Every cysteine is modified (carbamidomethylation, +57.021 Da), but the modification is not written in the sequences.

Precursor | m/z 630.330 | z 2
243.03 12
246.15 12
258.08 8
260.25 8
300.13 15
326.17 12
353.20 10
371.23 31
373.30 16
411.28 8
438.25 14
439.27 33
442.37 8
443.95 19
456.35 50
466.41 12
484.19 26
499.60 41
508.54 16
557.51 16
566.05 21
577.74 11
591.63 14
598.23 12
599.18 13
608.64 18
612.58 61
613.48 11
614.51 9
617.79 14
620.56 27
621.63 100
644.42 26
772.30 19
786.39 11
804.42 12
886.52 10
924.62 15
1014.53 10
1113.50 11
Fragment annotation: 246.15: y2+ | 456.35: y4+ | 644.42: y6+ | 772.30: y7+ | 886.52: y8+ | 443.95: y8++ | 508.54: y9++ | 566.05: y10++ | 804.42: b7+ | 1014.53: b9+ | 1113.50: b10+ | 438.25: y4-H2O+ | 439.27: y4-NH3+ | 499.60: y9-H2O++ | 598.23: b5-H2O+ | 599.18: b5-NH3+ | 786.39: b7-H2O+ | 442.37: b8-H2O++ | 621.63: prec-H2O++
Peptide call: (+42.01)-SDENKSTPIVK
Probability correct: 99%
Monoisotopic mass: 1258.6405 Da; Share of listed intensity explained: 55%; Bonds covered: 8 of 10; Protein's organism: Saccharomyces cerevisiae; Residues the ladder does not order: S6-T7, P8-I9

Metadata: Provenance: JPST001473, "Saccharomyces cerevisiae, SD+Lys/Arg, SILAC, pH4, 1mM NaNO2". This one is from Saccharomyces cerevisiae. Recorded for this sample: material: whole cells; medium: SD medium pH 4.0 with arginine and lysine; time: 1 h; extract: SDS-PAGE gel slice, trypsin digest; silac mix: light untreated control and heavy 1 mM NaNO2. Cleavage enzyme: trypsin. Spectra from LTQ Orbitrap, fragmentation method CID. Fragment tolerance: 0.5 m/z.